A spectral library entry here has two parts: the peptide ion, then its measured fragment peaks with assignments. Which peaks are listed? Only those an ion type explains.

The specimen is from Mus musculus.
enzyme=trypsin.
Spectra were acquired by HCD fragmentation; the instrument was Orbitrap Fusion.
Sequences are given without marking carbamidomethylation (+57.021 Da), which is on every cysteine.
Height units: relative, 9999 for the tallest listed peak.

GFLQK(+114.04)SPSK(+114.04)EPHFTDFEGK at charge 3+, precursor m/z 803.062
1077.501 9999 (y9)
816.887 8617 (y13++)
860.402 6469 (y14++)
204.134 5473 (y2)
205.097 4355 (b2)
177.102 4289 (a2)
843.386 4104 (y7)
981.468 3850 (y15++)
480.245 3359 (y4)
242.149 2900 (internal LQ)
318.181 2866 (b3)
696.319 2854 (y6)
1036.990 2463 (y16-NH3++)
980.457 2408 (y8)
129.102 2348 (y1-H2O)
1206.536 2121 (y10)
556.273 1985 (internal PSK(+114.04)E)
768.361 1889 (y12++)
120.081 1804 (immonium F)
539.256 1532 (y9++)
688.379 1389 (b5)
851.402 1348 (y14-H2O++)
808.387 1344 (y13-H2O++ isotope)
147.112 1295 (y1)
724.845 1294 (y11++)
595.272 1251 (y5)
330.176 1181 (internal K(+114.04)S)
484.288 1179 (internal LQK(+114.04))
333.176 1142 (y3)
315.166 1132 (y3-H2O)
697.334 1063 (y16+++)
775.410 1033 (b6)
807.882 1022 (y13-H2O++)
598.262 973 (internal PHFTD)
186.124 925 (y2-H2O)
1059.493 887 (y9-H2O)
1036.498 834 (y16-H2O++)
101.070 815 (immonium Q)
371.203 801 (internal QK(+114.04))
1632.762 799 (y13)
235.119 749 (internal PH)
1188.533 731 (y10-H2O)
1448.672 726 (y11)
972.467 716 (y15-H2O++)
130.086 687 (y1-NH3)
446.241 676 (b4)
790.389 664 (internal PSK(+114.04)EPH)
458.236 660 (internal QK(+114.04)S)
157.097 637 (internal SP-CO)
1060.469 590 (y9-NH3)
631.356 568 (internal FLQK(+114.04))
514.264 550 (internal K(+114.04)SPS)
185.092 536 (internal SP)
427.231 526 (internal K(+114.04)SP)
735.035 513 (y17+++)
Certainty: probable, 90%

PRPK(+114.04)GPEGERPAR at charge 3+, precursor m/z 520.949
654.345 9999 (y11++)
515.276 6598 (precursor-NH3+++)
343.189 4113 (y6++)
254.161 3443 (b2)
876.472 2403 (b7)
175.119 1708 (y1)
436.566 1677 (y11+++)
645.832 1639 (y11-NH3++)
514.950 1462 (precursor-H2O+++)
668.351 1370 (y6-NH3)
250.158 1218 (y4++)
650.375 1142 (b5)
694.370 1127 (b12++ isotope)
693.869 1036 (b12++)
609.824 1013 (b10++)
724.387 915 (y12-NH3++ isotope)
723.884 796 (y12-NH3++)
951.460 733 (y9-NH3)
605.820 697 (y10++)
1062.539 681 (b9)
484.747 663 (y9++)
237.134 653 (b2-NH3)
797.394 621 (y7-NH3)
645.344 610 (y11-H2O++)
848.472 602 (a7)
438.735 578 (b7++)
593.352 524 (b4)
482.278 486 (y4-NH3)
456.235 446 (y8++)
488.602 435 (y12+++)
685.369 379 (y6)
326.187 376 (y3-NH3)
112.087 373 (immonium R-NH3)
601.305 346 (b10-NH3++)
894.438 326 (y8-NH3)
Certainty: confident, 99%

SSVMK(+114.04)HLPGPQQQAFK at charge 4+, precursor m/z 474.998
147.113 9999 (y1)
604.310 8031 (y5-NH3)
526.272 8007 (b9++)
120.081 7421 (immonium F)
493.281 7118 (y4)
365.218 7104 (y3)
294.181 6840 (y2)
147.076 6640 (a2)
129.102 6542 (y1-H2O)
621.337 6410 (y5)
256.128 5746 (b3-H2O)
175.071 5331 (b2)
732.369 4643 (y6-NH3)
897.462 4643 (b7)
130.086 4262 (y1-NH3)
624.330 3332 (internal MK(+114.04)HL)
274.140 2954 (b3)
159.113 2898 (internal SV-CO)
380.194 2798 (internal PGPQ)
226.118 2427 (internal PQ)
155.081 2285 (internal PG)
1051.542 2285 (b9)
784.377 2209 (b6)
500.762 1994 (y9++)
749.398 1913 (y6)
1000.520 1888 (y9)
517.265 1791 (b9-H2O++)
983.488 1678 (y9-NH3)
251.150 1642 (internal HL)
110.071 1586 (immonium H)
257.126 1511 (internal QQ)
415.215 1473 (y7-NH3++)
638.829 1466 (b11++)
903.466 1343 (y8)
574.798 1296 (b10++)
283.140 1279 (internal GPQ)
511.244 1276 (internal MK(+114.04)H)
347.171 1237 (internal QAF)
449.235 1204 (b7++)
508.254 1146 (internal PGPQQ)
492.249 1133 (y9-NH3++)
276.169 1099 (y2-H2O)
610.317 1023 (internal VMK(+114.04)H)
423.729 1018 (y7++)
187.107 1009 (internal SV)
879.453 1006 (b7-H2O)
Certainty: confident, 99%